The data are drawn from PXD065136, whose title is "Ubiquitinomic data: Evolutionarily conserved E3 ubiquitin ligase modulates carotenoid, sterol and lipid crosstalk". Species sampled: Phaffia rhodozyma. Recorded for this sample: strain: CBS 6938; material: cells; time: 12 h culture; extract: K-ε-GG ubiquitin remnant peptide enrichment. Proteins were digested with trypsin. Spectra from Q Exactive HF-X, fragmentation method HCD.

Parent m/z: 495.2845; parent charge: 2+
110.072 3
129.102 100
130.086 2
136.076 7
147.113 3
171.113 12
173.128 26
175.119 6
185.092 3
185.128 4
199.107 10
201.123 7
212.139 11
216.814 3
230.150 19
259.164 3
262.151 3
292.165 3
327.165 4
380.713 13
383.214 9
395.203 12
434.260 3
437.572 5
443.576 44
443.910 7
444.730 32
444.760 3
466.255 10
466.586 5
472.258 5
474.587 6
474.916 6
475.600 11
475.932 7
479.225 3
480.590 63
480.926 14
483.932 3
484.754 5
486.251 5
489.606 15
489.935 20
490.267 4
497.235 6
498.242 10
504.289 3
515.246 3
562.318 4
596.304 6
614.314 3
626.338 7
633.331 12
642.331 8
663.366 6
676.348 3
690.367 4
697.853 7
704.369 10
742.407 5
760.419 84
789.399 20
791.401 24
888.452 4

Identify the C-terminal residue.
Residue: lysine (K).

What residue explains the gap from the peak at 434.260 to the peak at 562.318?
The match is glutamine (Q): gap 128.058, residue mass 128.059.

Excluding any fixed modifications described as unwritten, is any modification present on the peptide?
None to report.

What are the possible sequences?
TKPTQSTVK 99%

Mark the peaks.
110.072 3 unassigned
129.102 100 y1-H2O
130.086 2 y1-NH3
136.076 7 unassigned
147.113 3 y1
171.113 12 unassigned
173.128 26 unassigned
175.119 6 unassigned
185.092 3 unassigned
185.128 4 unassigned
199.107 10 unassigned
201.123 7 unassigned
212.139 11 b2-H2O
216.814 3 unassigned
230.150 19 b2
259.164 3 unassigned
262.151 3 unassigned
292.165 3 unassigned
327.165 4 unassigned
380.713 13 y7 2+
383.214 9 unassigned
395.203 12 unassigned
434.260 3 y4
437.572 5 unassigned
443.576 44 unassigned
443.910 7 unassigned
444.730 32 unassigned
444.760 3 y8 2+
466.255 10 unassigned
466.586 5 unassigned
472.258 5 unassigned
474.587 6 unassigned
474.916 6 unassigned
475.600 11 unassigned
475.932 7 unassigned
479.225 3 unassigned
480.590 63 unassigned
480.926 14 unassigned
483.932 3 unassigned
484.754 5 unassigned
486.251 5 unassigned
489.606 15 unassigned
489.935 20 unassigned
490.267 4 unassigned
497.235 6 unassigned
498.242 10 unassigned
504.289 3 unassigned
515.246 3 unassigned
562.318 4 y5
596.304 6 unassigned
614.314 3 unassigned
626.338 7 unassigned
633.331 12 unassigned
642.331 8 unassigned
663.366 6 y6
676.348 3 unassigned
690.367 4 unassigned
697.853 7 unassigned
704.369 10 unassigned
742.407 5 y7-H2O
760.419 84 y7
789.399 20 unassigned
791.401 24 unassigned
888.452 4 unassigned

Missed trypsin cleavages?
Missed sites: 0.

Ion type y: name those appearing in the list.
y1, y4, y5, y6, y7 and y8.